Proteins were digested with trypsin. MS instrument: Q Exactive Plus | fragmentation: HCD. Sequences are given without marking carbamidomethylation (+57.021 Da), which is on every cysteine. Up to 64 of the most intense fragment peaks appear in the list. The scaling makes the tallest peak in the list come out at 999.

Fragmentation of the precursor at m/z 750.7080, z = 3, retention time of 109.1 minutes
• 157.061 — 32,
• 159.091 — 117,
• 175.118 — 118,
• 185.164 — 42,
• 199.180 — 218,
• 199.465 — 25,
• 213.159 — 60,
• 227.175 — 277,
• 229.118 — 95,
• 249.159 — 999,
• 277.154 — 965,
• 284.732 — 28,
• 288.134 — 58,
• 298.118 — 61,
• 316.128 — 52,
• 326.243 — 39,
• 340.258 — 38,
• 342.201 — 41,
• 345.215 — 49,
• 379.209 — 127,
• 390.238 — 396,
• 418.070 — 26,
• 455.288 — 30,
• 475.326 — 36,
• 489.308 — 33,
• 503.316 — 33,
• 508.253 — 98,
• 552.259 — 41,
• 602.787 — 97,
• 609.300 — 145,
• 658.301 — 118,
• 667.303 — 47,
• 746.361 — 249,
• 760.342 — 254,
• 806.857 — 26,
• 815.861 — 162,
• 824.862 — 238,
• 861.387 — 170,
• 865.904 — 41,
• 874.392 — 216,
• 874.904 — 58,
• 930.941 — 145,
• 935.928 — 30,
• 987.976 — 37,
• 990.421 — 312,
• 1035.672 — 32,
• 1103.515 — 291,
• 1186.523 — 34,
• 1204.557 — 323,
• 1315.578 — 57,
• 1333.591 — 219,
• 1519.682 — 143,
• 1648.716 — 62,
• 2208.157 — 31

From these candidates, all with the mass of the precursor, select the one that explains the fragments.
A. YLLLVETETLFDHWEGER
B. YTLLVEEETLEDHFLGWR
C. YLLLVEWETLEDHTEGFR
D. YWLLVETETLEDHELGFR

C
How many b and y ions match? 10 for A, 1 for B, 22 for C and 2 for D.

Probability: 99%
Identified fragments: {"175.118": "y1", "379.209": "y3", "508.253": "y4", "609.300": "y5", "746.361": "y6", "861.387": "y7", "990.421": "y8", "1103.515": "y9", "552.259": "y9++", "1204.557": "y10", "602.787": "y10++", "1333.591": "y11", "667.303": "y11++", "1519.682": "y12", "760.342": "y12++", "1648.716": "y13", "824.862": "y13++", "874.392": "y14++", "930.941": "y15++", "277.154": "b2", "390.238": "b3", "503.316": "b4", "1315.578": "y11-H2O", "658.301": "y11-H2O++", "815.861": "y13-H2O++", "249.159": "a2", "475.326": "a4", "185.164": "int LV-CO", "199.180": "int LL-CO", "213.159": "int LV", "227.175": "int LL", "229.118": "int VE", "288.134": "int EW-CO", "298.118": "int EW-H2O", "316.128": "int EW", "326.243": "int LLV", "340.258": "int LLL", "342.201": "int LVE", "455.288": "int LLVE", "159.091": "immonium W"}